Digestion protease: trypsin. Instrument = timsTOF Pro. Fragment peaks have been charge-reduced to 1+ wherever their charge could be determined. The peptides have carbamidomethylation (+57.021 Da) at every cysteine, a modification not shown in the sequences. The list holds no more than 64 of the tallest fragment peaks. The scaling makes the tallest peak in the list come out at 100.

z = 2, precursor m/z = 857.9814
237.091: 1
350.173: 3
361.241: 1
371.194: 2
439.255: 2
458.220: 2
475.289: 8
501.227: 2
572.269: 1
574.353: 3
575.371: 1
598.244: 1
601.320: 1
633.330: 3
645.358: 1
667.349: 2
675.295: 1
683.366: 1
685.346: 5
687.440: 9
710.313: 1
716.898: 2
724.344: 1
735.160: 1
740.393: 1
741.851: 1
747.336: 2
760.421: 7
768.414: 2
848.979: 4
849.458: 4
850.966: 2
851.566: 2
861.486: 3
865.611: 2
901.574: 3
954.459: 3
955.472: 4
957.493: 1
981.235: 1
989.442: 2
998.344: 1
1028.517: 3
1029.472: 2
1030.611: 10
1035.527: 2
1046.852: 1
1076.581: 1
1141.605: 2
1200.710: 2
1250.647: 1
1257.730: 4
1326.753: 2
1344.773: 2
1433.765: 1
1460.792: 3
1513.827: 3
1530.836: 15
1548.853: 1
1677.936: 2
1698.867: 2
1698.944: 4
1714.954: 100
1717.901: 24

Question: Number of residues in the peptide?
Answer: 16 residues long.

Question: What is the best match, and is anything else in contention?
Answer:
1) ALADSGGIEK[hydroxyisobutyryl]LVNITK, 90%

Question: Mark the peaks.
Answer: 361.24 -> y3 +ITK | 475.29 -> y4 +N | 574.35 -> y5 +V | 687.44 -> y6 +L | 901.57 -> y7 +K[hydroxyisobutyryl] | 1030.61 -> y8 +E | 1200.71 -> y10 +GI | 1257.73 -> y11 +G | 1344.77 -> y12 +S | 1530.84 -> y14 +AD | 371.19 -> b4 | 458.22 -> b5 +S | 572.27 -> b7 +GG | 685.35 -> b8 +I | 1028.52 -> b10 +EK[hydroxyisobutyryl] | 1141.61 -> b11 +L | 1326.75 -> y12-18 | 1513.83 -> y14-17 | 667.35 -> b8-18 | 848.98 -> p-18(2+) | 849.46 -> p-17(2+) | 1714.95 -> p